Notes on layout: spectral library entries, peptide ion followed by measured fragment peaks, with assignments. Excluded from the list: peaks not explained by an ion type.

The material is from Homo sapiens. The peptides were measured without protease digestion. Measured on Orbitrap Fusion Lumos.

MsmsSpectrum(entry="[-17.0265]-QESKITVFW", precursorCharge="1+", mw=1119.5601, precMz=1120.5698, mz_array=np.array([120.0806,205.0970,329.2178,352.1645,438.1971,456.2076,541.2981,551.2808,569.2913,642.3461,652.3287,670.3427,751.3977]), intensity_array=np.array([0.08,0.07,0.08,0.24,0.23,0.35,0.46,1.00,0.88,0.32,0.47,0.36,0.16]), annotation=["imm. F","y1","internal-SKI","y2","b4-H2O","b4","a5","b5-H2O","b5","a6","b6-H2O","b6","b7-H2O"])
Assignment confidence: almost certain, 99%

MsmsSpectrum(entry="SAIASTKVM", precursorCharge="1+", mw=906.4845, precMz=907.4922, mz_array=np.array([159.0760,185.1283,212.1390,228.1703,230.1494,249.1258,256.1649,272.1599,299.1701,315.2006,317.1811,325.1860,329.2178,343.1966,373.2068,377.2211,388.2183,402.2343,412.2184,416.2498,430.2282,478.2697,513.2662,531.2759,565.3008,636.3359,659.3730,730.4454,740.4308,758.4387]), intensity_array=np.array([0.11,0.14,0.19,0.09,0.67,0.04,0.04,1.00,0.15,0.04,0.19,0.13,0.13,0.54,0.04,0.34,0.12,0.04,0.15,0.28,0.17,0.14,0.32,0.13,0.12,0.10,0.13,0.13,0.48,0.92]), annotation=["b2","internal-AI","internal-TK-H2O","internal-KV","internal-TK","y2","internal-AIA","b3","internal-STK-H2O","a4","internal-STK","b4-H2O","internal-TKV","b4","internal-IAST","y3","internal-ASTK","a5","b5-H2O","internal-STKV","b5","y4","b6-H2O","b6","y5","y6","b7","a8","b8-H2O","b8"])
Assignment confidence: almost certain, 99%

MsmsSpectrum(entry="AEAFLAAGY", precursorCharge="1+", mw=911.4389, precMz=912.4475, mz_array=np.array([120.0805,136.0754,173.0915,182.0808,201.0866,239.1017,256.1649,272.1237,332.1961,348.1545,391.1969,401.1796,403.2337,419.1911,461.2409,504.2816,532.2781,575.3171,603.3158]), intensity_array=np.array([0.22,0.11,0.07,0.10,0.50,0.16,0.13,1.00,0.52,0.17,0.33,0.09,0.24,0.20,0.12,0.19,0.14,0.10,0.20]), annotation=["imm. F","imm. Y","a2","y1","b2","y2","internal-LAA","b3","internal-AFL","internal-EAF","a4","b4-H2O","internal-AFLA","b4","internal-EAFL","a5","b5","a6","b6"])
Assignment confidence: almost certain, 98%

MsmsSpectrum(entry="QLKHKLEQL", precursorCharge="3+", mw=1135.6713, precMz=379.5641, mz_array=np.array([132.1019,214.1549,224.1390,225.1231,242.1494,243.1334,365.7390,430.2605,490.2752,494.2888,507.3020,618.3775,731.4605,860.4995,877.5292,988.5597]), intensity_array=np.array([0.63,0.18,0.21,0.11,0.13,0.47,0.15,0.36,0.33,0.19,0.18,0.37,0.46,1.00,0.60,0.87]), annotation=["y1","a2","b2-H2O","b2-NH3","b2","y2-NH3","b6-H2O++","b7-H2O++","b4-NH3","b8-H2O++","b4","b5-NH3","b6-NH3","b7-NH3","b7","b8-NH3"])
Assignment confidence: almost certain, 99%